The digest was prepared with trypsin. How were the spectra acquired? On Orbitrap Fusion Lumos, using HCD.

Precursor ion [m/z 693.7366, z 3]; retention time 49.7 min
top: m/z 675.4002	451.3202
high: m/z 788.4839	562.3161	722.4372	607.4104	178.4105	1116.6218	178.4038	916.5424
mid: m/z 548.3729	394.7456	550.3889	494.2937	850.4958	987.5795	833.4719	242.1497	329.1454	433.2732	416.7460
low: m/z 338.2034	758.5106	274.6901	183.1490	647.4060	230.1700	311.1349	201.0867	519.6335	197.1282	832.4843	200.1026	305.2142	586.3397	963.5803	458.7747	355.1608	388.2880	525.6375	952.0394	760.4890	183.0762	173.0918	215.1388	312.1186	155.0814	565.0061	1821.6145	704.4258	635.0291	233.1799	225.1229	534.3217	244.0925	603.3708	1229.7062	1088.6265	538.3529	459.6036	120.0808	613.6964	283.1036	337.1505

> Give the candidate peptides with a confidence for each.
(tmtpro)-QELIQAEIQN(deam)GVK(tmtpro) - 99%

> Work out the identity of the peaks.
451.32 y1; 550.39 y2; 607.41 y3; 722.44 y4; 850.50 y5; 963.58 y6; 433.27 b1; 562.32 b2; 675.40 b3; 788.48 b4; 916.54 b5; 987.58 b6; 1116.62 b7; 1229.71 b8; 704.43 y4-H2O; 833.47 y5-NH3; 534.32 a2; 647.41 a3; 760.49 a4; 1088.63 a7; 173.09 AE-CO internal; 183.08 AE-H2O internal; 200.10 QA internal; 201.09 AE internal; 242.15 IQ internal; 244.09 QN(deam) internal; 311.13 QAE-H2O internal; 329.15 QAE internal; 305.21 whole tag

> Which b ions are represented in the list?
b1, b2, b3, b4, b5, b6, b7 and b8.